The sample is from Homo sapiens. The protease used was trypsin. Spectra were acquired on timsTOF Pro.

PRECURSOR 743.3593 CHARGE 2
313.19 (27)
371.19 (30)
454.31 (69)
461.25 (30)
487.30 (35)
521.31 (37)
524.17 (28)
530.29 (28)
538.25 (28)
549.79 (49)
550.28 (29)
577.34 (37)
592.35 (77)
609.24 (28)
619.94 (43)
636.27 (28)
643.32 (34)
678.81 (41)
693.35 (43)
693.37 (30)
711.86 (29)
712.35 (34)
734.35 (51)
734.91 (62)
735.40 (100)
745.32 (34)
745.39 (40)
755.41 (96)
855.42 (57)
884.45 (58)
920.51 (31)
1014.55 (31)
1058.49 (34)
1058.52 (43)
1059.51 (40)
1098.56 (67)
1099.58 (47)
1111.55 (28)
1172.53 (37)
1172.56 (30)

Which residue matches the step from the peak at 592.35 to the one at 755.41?
Spacing 163.06 -> tyrosine (Y), residue mass 163.06.

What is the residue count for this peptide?
The peptide is 12 residues long.

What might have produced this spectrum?
AIENC[Propionamide]EYAFNLK [0.99]

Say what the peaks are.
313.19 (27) none
371.19 (30) none
454.31 (69) none
461.25 (30) none
487.30 (35) none
521.31 (37) y4
524.17 (28) none
530.29 (28) none
538.25 (28) none
549.79 (49) none
550.28 (29) none
577.34 (37) none
592.35 (77) y5
609.24 (28) none
619.94 (43) none
636.27 (28) none
643.32 (34) none
678.81 (41) none
693.35 (43) none
693.37 (30) none
711.86 (29) none
712.35 (34) none
734.35 (51) p-H2O++
734.91 (62) none
735.40 (100) none
745.32 (34) none
745.39 (40) none
755.41 (96) y6
855.42 (57) none
884.45 (58) y7
920.51 (31) none
1014.55 (31) none
1058.49 (34) y8
1058.52 (43) none
1059.51 (40) none
1098.56 (67) none
1099.58 (47) none
1111.55 (28) none
1172.53 (37) y9
1172.56 (30) none

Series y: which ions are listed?
y4, y5, y6, y7, y8 and y9.

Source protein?
Mothers against decapentaplegic homolog 2 (SMAD2, Q15796), residues 145 to 156.

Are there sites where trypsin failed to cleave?
No missed sites.